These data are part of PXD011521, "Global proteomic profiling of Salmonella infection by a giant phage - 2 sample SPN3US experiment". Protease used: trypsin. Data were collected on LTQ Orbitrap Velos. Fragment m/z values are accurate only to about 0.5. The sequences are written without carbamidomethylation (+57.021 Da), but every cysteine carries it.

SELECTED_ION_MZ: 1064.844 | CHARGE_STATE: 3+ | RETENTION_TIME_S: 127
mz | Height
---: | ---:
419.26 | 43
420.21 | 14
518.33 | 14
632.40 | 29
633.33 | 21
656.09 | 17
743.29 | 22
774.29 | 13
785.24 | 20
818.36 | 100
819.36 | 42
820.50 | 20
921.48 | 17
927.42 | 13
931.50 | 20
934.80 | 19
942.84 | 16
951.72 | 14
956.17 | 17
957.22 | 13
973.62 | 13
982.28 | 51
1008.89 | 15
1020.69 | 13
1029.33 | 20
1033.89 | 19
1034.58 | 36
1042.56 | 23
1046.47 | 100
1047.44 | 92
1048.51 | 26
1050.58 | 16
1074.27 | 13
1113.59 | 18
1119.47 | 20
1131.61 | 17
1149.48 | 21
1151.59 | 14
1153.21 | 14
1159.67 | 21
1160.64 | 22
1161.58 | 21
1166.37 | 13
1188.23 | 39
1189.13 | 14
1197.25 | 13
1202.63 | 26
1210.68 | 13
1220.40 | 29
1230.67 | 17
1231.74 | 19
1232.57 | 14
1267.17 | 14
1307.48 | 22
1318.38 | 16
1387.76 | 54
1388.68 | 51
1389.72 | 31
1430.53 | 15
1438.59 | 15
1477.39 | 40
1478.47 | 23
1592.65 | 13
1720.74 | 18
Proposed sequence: SCAIDQDFLDAAGILENEAIDIWNVTNGK
Chance of being right: 90%
Other contenders: nothing close
Elemental formula: C138H214N36O49S
Explained intensity: 43%
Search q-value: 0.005
Precursor neutral mass: 3191.510 Da
Cleavage: one end was not made by the enzyme
Stretches of unproven order: S1-L9, D10-A12, G13-I14, L15-E18, N27-K29
Peak identities: y4 (419.26) | y4 isotope (420.21) | y5 (518.33) | y6 (632.40) | y7 (818.36) | y7 isotope (819.36) | y8 (931.50) | b18²⁺ (982.28) | y9 (1046.47) | b9 (1050.58) | b20²⁺ (1074.27) | b21²⁺ (1131.61) | y10 (1159.67) | b22²⁺ (1188.23) | y11 (1230.67) | b12 (1307.48) | b25²⁺ (1387.76) | b26²⁺ (1438.59) | b14 (1477.39) | b14 isotope (1478.47)